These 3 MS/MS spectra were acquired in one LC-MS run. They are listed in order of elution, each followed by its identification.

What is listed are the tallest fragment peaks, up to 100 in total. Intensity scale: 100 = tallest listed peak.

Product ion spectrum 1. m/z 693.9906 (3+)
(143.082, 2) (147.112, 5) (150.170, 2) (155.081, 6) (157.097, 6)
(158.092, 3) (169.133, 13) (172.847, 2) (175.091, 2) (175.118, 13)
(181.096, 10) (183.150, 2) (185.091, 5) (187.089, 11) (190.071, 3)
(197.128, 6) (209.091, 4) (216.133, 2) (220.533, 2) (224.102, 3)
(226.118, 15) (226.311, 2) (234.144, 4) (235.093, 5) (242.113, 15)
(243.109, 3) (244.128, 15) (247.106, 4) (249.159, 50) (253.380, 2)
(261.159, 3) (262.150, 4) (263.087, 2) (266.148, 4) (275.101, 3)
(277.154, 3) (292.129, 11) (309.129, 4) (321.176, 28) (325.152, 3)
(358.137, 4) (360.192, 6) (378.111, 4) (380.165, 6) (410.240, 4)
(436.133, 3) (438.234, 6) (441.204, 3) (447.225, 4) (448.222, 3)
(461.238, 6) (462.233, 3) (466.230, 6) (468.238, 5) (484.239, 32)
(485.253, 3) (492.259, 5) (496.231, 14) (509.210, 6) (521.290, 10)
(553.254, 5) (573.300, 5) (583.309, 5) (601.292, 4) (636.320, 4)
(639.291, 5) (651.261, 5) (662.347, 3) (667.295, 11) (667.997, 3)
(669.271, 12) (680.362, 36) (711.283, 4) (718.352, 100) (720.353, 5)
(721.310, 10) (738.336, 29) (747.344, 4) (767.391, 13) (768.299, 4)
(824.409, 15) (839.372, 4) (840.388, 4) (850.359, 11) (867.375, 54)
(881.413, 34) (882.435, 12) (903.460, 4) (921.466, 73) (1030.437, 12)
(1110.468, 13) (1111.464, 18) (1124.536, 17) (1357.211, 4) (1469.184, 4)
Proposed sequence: VC[+57.0215]VHGNAEYQPGSPVYSSK selected as M+1 (0.90)
Explained intensity: 43%
Bond coverage: 15 of 18
Measured neutral mass: 2078.950 Da (M+1 peak)
Order not fixed by the main ion series: V1-H4
Explained peaks:
921.47,y9
867.38,b8
680.36,y6
484.24,y4
738.34,b7
321.18,y3
824.41,y8
242.11,internal PGS
496.23,b4
767.39,y7
1030.44,b9
667.30,b6
721.31,b7-NH3
380.17,internal HGNA
438.23,internal PGSPV
466.23,y4-H2O
360.19,internal PVY
461.24,y9++
553.25,b5
468.24,a4
147.11,y1
583.31,y5
234.14,y2
903.46,y9-H2O
447.23,internal SPVY
309.13,internal HGN
224.10,internal PGS-H2O
662.35,y6-H2O
243.11,internal GNA
216.13,y2-H2O

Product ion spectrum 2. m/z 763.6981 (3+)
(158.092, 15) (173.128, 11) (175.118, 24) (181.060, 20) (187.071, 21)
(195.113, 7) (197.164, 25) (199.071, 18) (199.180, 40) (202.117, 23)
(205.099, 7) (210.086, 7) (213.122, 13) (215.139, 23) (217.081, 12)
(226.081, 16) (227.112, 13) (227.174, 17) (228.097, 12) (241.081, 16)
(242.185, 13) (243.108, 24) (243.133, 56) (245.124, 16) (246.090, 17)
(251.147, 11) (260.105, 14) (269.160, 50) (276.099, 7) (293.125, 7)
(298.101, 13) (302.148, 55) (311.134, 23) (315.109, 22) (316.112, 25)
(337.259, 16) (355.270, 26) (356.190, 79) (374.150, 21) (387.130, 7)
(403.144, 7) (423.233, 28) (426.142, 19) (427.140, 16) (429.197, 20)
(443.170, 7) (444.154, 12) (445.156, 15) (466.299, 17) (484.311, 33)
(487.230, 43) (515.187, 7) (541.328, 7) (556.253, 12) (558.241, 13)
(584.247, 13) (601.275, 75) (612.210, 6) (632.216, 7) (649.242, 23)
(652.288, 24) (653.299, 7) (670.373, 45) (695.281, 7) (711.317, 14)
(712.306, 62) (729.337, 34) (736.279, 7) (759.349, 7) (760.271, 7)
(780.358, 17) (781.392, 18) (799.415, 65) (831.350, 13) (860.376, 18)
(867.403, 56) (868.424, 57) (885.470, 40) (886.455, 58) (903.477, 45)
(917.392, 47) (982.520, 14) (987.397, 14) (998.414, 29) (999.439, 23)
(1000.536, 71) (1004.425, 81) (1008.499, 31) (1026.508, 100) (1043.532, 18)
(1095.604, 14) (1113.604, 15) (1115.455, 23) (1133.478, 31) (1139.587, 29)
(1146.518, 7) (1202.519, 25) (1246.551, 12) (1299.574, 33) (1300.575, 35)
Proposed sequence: KLLEGEESR[+0.9840]LESGMQNMSIH (0.99)
Explained intensity: 57%
Bond coverage: 17 of 19
Measured neutral mass: 2288.072 Da
Order not fixed by the main ion series: K1-L2, I19-H20
Explained peaks:
1026.51,b9-NH3
1004.43,y9
356.19,y3
601.28,y5
799.42,b7
712.31,y6-NH3
886.46,b8
243.13,internal LE
269.16,y2
917.39,y8
670.37,b6
487.23,y4
199.18,internal LL-CO
729.34,y6
484.31,b4
1133.48,y10
1139.59,b10-NH3
355.27,b3
316.11,internal EGE
243.11,internal QN
215.14,internal LE-CO
1115.46,y10-H2O
187.07,internal EG
374.15,internal MQN
429.20,internal LEGE
199.07,internal ES-H2O
860.38,y7
1043.53,b9
246.09,internal NM
466.30,b4-H2O
227.17,internal LL
337.26,b3-H2O
245.12,internal SR[+0.9840]
445.16,internal EGEE
260.11,internal MQ
711.32,y6-H2O
987.40,y9-NH3
298.10,internal EGE-H2O
227.11,internal SR[+0.9840]-H2O
584.25,y5-NH3
242.19,b2
1246.55,y11
217.08,internal ES
251.15,y2-H2O
403.14,internal GEES
541.33,b5
276.10,internal SGM

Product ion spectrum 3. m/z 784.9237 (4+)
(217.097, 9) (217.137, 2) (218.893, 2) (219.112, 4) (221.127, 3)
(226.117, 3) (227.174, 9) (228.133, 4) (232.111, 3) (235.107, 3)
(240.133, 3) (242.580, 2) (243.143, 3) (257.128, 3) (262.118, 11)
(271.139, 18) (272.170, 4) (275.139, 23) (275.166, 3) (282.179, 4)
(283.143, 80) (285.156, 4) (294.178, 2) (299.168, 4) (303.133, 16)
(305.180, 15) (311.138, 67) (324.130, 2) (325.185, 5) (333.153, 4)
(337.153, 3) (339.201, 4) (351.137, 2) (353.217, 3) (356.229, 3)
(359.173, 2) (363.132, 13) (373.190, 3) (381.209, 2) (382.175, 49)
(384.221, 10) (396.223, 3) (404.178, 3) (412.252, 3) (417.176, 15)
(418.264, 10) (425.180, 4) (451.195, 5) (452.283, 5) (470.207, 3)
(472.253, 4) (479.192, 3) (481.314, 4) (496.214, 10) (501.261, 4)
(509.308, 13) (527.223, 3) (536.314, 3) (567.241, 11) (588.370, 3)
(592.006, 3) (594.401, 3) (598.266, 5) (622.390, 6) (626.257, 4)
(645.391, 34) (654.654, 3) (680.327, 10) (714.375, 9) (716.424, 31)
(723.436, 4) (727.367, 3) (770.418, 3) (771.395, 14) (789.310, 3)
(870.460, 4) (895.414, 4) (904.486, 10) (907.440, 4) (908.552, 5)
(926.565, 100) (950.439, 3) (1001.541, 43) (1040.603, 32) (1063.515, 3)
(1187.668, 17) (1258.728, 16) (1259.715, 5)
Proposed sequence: [+42.0106]-ELFPC[+57.0215]LRHFGLRFYAFNPLAGGLLTGK (0.90)
Explained intensity: 41%
Bond coverage: 9 of 26
Measured neutral mass: 3135.666 Da
Order not fixed by the main ion series: E1-Y14, P18-L19, G22-L23, T25-K27
Explained peaks:
926.57,y10
382.18,internal FYA
645.39,y7
1040.60,y11
716.42,y8
1187.67,y12
1258.73,y13
305.18,y3
509.31,internal PLAGGL
496.21,internal YAFN
418.26,y4
325.19,internal NPL
908.55,y10-H2O
282.18,internal PLA
228.13,internal GGL
299.17,internal LAGG
333.15,internal AFN
339.20,internal PLAG
472.25,internal FNPL
588.37,y6
396.22,internal NPLA
359.17,internal FNP

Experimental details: This one is from Homo sapiens. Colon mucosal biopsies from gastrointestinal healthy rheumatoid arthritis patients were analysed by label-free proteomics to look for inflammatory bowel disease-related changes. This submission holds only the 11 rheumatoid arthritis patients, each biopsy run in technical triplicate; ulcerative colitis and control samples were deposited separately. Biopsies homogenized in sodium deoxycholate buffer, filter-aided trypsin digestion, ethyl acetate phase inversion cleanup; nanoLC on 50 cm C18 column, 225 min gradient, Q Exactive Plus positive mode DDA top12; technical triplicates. Experimental condition: material: colon mucosa biopsy; clinical group: rheumatoid arthritis, gastrointestinal healthy; method: label-free LC-MS/MS, Q Exactive Plus, positive DDA. MS2 fragmentation method: HCD.